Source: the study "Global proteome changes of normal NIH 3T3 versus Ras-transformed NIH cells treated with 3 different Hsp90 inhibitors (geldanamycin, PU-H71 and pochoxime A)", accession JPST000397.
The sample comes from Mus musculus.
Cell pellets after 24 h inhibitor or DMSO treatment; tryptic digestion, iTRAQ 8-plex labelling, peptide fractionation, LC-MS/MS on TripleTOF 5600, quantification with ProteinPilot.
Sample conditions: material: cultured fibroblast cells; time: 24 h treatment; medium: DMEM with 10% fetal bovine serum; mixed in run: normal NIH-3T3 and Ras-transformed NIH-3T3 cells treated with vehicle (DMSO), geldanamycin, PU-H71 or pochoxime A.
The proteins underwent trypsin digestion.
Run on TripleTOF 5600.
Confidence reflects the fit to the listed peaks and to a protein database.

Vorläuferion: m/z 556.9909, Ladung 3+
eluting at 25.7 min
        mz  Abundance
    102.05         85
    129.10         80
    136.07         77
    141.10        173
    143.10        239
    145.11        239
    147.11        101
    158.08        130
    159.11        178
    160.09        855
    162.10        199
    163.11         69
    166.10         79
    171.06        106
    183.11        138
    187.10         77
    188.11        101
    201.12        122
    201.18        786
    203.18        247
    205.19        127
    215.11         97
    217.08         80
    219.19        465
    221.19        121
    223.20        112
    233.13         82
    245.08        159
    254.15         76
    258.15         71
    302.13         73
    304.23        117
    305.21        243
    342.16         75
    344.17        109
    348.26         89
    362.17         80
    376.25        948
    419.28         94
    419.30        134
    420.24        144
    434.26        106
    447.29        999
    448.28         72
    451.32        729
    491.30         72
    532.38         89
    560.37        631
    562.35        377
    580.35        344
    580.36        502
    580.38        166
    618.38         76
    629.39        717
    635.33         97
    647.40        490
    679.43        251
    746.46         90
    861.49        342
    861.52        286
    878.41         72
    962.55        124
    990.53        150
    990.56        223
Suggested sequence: [+304.2054]-AALSVDEVEK[+304.2054] (secure)
Molecular formula: C59[13C]14H125N17[15N]2O24
Monoisotopic mass: 1667.9555 Da
Error: -2.8 ppm
Matched intensity: 49%
Backbone bonds with an ion: 9 of 9
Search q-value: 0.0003
From protein: Eukaryotic translation initiation factor 4 gamma 1 (Eif4g1, Q6NZJ6)
Residues: 1235-1244
Neutral mass: 1667.951 Da
Fragment matches: immonium E at 102.05; internal LS-H2O at 183.11; internal LS at 201.12; internal DE-CO at 217.08; internal DE at 245.08; internal SVD at 302.13; a1 at 348.26; b1 at 376.25; a2 at 419.30; b2 at 447.29; y1 at 451.32; a3 at 532.38; b3 at 560.37; y2-H2O at 562.35; y2 at 580.36; b4-H2O at 629.39; b4 at 647.40; y3 at 679.43; b5 at 746.46; b6 at 861.49; b7 at 990.53